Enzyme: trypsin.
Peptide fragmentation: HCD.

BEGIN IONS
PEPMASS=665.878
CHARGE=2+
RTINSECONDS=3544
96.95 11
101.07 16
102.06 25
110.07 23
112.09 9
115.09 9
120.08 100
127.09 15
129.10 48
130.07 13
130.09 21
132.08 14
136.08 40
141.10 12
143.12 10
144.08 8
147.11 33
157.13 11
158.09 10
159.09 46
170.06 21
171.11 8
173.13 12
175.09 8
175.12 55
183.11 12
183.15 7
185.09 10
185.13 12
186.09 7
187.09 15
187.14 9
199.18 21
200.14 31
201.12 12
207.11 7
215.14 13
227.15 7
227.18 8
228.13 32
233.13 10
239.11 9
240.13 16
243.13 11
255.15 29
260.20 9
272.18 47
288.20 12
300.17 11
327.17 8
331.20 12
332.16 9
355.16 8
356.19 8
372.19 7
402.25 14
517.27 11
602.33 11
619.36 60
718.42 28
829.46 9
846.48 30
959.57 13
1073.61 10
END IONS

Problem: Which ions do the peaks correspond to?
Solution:
mz,ion
101.07,imm. Q
112.09,imm. R-17
120.08,imm. F
158.09,y1-17
175.12,y1
240.13,b3-18
288.20,y2
332.16,internal PSF
355.16,b4-17
356.19,internal NLQ
372.19,b4
602.33,y5-17
619.36,y5
718.42,y6
829.46,y7-17
846.48,y7
959.57,y8
1073.61,y9

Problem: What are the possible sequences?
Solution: {"GSLNLQVPSFLR": "99%"}

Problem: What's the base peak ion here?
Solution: The peak at m/z 120.08 is the ion imm. F, which here means the immonium ion of phenylalanine.

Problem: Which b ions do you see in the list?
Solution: b4.

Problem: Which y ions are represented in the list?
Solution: y1, y2, y5, y6, y7, y8 and y9.

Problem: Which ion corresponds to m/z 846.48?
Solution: m/z 846.48 represents y7, namely the last 7 residues (QVPSFLR), charge 1+.